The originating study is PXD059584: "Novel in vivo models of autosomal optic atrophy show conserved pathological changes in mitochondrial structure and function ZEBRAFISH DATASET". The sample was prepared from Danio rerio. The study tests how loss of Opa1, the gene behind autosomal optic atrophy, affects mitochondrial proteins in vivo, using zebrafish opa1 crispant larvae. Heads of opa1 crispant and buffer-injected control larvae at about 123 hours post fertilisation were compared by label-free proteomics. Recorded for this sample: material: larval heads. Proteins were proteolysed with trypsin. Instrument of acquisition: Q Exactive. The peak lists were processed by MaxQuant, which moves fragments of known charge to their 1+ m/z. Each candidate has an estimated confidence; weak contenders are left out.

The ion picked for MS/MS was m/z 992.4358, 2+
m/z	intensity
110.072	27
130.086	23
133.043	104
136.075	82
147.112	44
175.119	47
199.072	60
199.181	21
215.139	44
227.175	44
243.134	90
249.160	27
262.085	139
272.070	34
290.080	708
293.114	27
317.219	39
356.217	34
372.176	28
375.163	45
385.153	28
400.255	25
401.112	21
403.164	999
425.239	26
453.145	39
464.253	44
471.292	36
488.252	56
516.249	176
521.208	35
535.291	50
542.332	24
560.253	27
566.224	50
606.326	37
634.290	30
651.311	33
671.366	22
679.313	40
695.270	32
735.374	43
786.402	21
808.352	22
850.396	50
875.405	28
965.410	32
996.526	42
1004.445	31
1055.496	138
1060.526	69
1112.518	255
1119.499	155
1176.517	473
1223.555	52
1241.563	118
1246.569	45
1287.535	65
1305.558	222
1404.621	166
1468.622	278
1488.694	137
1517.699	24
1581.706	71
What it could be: {"C[+57.0215]ELLYEGPGDDEAAM[+15.9949]GIK": 0.99}
Modified residues: carbamidomethylation on C1 and oxidation on M15
Explained intensity: 84%
Bond coverage: 13 of 17
Peaks accounted for: 147.11 = y1+ | 317.22 = y3+ | 464.25 = y4+ | 535.29 = y5+ | 606.33 = y6+ | 735.37 = y7+ | 850.40 = y8+ | 1119.50 = y11+ | 560.25 = y11++ | 1176.52 = y12+ | 1305.56 = y13+ | 1468.62 = y14+ | 1581.71 = y15+ | 290.08 = b2+ | 403.16 = b3+ | 516.25 = b4+ | 679.31 = b5+ | 808.35 = b6+ | 130.09 = y1-NH3+ | 400.26 = y4-CH4SO+ | 471.29 = y5-CH4SO+ | 542.33 = y6-CH4SO+ | 671.37 = y7-CH4SO+ | 786.40 = y8-CH4SO+ | 1055.50 = y11-CH4SO+ | 1112.52 = y12-CH4SO+ | 1241.56 = y13-CH4SO+ | 1404.62 = y14-CH4SO+ | 1517.70 = y15-CH4SO+ | 272.07 = b2-H2O+ | 385.15 = b3-H2O+ | 133.04 = a1+ | 262.09 = a2+ | 488.25 = a4+ | 651.31 = a5+ | 199.18 = int(LL-CO) | 215.14 = int(EL-CO) | 227.18 = int(LL) | 243.13 = int(EL) | 293.11 = int(YE) | 356.22 = int(ELL) | 136.08 = imm(Y)